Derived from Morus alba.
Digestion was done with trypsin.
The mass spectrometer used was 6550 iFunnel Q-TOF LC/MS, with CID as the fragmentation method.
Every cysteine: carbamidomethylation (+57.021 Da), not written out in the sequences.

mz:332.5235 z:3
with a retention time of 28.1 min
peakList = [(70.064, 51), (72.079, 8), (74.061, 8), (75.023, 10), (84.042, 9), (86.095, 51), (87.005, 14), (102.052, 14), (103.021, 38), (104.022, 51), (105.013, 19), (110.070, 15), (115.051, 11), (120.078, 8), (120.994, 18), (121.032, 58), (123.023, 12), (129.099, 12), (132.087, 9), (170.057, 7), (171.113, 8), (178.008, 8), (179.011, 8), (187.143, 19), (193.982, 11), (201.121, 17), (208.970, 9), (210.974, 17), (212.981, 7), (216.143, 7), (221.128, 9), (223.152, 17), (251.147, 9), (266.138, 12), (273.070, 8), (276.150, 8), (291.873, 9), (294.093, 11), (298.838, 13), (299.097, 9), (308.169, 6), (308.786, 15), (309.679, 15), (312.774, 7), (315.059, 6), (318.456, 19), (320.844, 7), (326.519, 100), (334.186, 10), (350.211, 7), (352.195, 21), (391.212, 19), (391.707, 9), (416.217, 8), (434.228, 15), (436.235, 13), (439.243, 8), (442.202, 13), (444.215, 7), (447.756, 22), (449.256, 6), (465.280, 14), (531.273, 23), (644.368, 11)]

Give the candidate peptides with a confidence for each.
TIHIPTGEK (99%)

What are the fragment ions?
70.064 is immonium P; 74.061 is y1++; 86.095 is immonium L/I; 110.070 is immonium H; 187.143 is a2; 266.138 is y5++; 298.838 is y8+++; 326.519 is p-H2O+++; 334.186 is b3-H2O; 352.195 is b3; 391.212 is y7++; 416.217 is y4-H2O; 434.228 is y4; 439.243 is y8-NH3++; 447.756 is y8++; 465.280 is b4; 531.273 is y5; 644.368 is y6